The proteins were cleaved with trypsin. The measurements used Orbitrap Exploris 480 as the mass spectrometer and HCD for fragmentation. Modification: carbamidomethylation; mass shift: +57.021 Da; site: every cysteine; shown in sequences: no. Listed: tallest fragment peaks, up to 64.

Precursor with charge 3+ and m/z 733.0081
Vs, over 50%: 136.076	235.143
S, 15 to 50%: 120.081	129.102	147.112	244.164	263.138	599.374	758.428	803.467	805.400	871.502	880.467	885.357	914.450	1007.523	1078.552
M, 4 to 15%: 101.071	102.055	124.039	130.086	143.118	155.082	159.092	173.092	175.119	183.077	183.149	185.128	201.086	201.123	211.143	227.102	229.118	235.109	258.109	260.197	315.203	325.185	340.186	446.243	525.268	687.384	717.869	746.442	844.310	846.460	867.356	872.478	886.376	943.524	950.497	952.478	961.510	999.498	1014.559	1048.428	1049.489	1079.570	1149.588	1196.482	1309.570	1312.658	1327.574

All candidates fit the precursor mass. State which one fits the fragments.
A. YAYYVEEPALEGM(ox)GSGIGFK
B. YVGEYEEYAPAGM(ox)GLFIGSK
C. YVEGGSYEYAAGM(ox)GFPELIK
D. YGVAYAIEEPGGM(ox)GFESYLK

Pick C, YVEGGSYEYAAGM(ox)GFPELIK. A count of matched b and y ions gives 2 for A, 2 for B, 13 for C and 2 for D.

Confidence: almost certain, 99%
Peak assignments:
immonium E	102.055
immonium F	120.081
y1-H2O	129.102
y1-NH3	130.086
immonium Y	136.076
y1	147.112
internal VE-CO	201.123
internal PE	227.102
internal VE	229.118
internal YA	235.109
a2	235.143
y2	260.197
b2	263.138
internal PEL	340.186
y5	599.374
y6	746.442
y7	803.467
b8-H2O	867.356
b8	885.357
y9-CH4SO	943.524
y8	950.497
y9	1007.523
y10-CH4SO	1014.559
b9	1048.428
y10	1078.552
y11	1149.588
y12	1312.658